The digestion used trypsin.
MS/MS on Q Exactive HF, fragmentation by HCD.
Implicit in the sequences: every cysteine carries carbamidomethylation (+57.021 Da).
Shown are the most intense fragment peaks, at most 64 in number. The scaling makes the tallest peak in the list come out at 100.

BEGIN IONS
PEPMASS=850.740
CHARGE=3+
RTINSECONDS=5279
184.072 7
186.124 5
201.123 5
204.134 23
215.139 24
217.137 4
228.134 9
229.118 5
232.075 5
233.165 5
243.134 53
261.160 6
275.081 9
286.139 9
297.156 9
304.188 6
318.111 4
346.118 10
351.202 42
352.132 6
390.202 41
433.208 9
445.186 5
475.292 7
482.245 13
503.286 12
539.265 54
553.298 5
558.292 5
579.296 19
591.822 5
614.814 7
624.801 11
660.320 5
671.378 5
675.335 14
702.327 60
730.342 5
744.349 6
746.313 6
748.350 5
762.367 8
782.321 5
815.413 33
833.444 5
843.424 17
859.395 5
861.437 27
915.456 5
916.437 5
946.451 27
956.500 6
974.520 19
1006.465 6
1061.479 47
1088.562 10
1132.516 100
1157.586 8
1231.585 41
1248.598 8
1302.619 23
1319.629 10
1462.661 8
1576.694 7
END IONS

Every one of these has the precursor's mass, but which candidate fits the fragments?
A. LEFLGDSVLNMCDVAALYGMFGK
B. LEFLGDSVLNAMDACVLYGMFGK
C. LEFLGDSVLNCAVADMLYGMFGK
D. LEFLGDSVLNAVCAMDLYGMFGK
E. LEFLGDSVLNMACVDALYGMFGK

Answer: C
b and y ions matched to peaks: 16 for A, 16 for B, 23 for C, 18 for D and 16 for E.

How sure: 0.99
What each peak is: y10 1132.52, y6 702.33, y5 539.27, b2 243.13, y9 1061.48, y3 351.20, b3 390.20, y11 1231.59, y7 815.41, y8 946.45, b8 861.44, a2 215.14, y2 204.13, y12 1302.62, b9 974.52, b8-H2O 843.42, b6 675.34, y4 482.25, b4 503.29, b12 1319.63, int(NCA) 346.12, b10 1088.56, int(LN) 228.13, int(FLGD) 433.21, int(NC) 275.08, int(LGD) 286.14, b7 762.37, b11 1248.60, y13 1462.66, y14 1576.69, a4 475.29, int(YGM) 352.13, b7-H2O 744.35, int(FL) 261.16, b9-H2O 956.50, int(CA) 232.08, a8 833.44, int(NCAV) 445.19, int(FL-CO) 233.17, y2-H2O 186.12, int(ADM) 318.11